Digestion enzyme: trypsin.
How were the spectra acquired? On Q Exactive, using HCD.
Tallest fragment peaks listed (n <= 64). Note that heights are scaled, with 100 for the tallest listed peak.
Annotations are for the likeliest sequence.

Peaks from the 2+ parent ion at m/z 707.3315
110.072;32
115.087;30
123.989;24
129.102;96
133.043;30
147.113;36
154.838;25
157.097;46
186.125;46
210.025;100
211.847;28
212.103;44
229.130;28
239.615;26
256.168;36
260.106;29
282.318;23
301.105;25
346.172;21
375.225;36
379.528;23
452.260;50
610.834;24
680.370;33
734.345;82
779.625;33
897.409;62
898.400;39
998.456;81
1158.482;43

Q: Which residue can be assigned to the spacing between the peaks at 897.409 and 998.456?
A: Gap: 101.047 | Match: threonine (T) | Residue mass: 101.048

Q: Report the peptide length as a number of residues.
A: The peptide has 13 residues.

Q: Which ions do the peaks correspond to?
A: 147.113 y1, 375.225 y3, 734.345 y7, 897.409 y8, 998.456 y9, 1158.482 y10, 157.097 b2, 256.168 b3, 129.102 a2, 260.106 internal VC(+57.02), 133.043 C(cam) immonium

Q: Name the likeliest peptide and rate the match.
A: GVVC(+57.02)TYGAC(+57.02)AVEK
Confidence: 99%

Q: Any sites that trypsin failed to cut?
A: Missed cleavages: none.